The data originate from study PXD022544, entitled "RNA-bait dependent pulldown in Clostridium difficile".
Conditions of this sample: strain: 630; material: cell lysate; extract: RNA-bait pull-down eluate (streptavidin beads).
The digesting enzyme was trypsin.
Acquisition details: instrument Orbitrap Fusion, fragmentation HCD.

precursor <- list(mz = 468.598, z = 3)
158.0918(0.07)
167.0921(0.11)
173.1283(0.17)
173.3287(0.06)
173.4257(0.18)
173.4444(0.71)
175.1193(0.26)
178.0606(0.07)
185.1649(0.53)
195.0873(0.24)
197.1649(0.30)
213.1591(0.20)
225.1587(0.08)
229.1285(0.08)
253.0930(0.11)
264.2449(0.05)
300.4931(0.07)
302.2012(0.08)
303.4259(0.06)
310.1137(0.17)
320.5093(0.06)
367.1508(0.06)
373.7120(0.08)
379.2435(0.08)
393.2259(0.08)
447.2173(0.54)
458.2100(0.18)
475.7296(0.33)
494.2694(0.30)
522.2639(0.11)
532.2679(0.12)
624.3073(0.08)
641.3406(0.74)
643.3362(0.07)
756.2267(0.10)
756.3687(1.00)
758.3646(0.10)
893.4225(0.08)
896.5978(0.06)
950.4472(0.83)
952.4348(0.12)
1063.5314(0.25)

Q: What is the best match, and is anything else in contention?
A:
1. KIVIGHDFTFAR - 99%

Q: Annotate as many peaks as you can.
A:
175.1193,y1
393.2259,y3
494.2694,y4
641.3406,y5
756.3687,y6
893.4225,y7
447.2173,y7++
950.4472,y8
475.7296,y8++
1063.5314,y9
532.2679,y9++
158.0918,y1-NH3
229.1285,y2-NH3
624.3073,y5-NH3
225.1587,b2-NH3
373.7120,b7-NH3++
167.0921,int GH-CO
185.1649,int IV-CO
195.0873,int GH
213.1591,int IV
253.0930,int HD
310.1137,int GHD

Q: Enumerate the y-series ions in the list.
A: y1, y3, y4, y5, y6, y7, y8 and y9.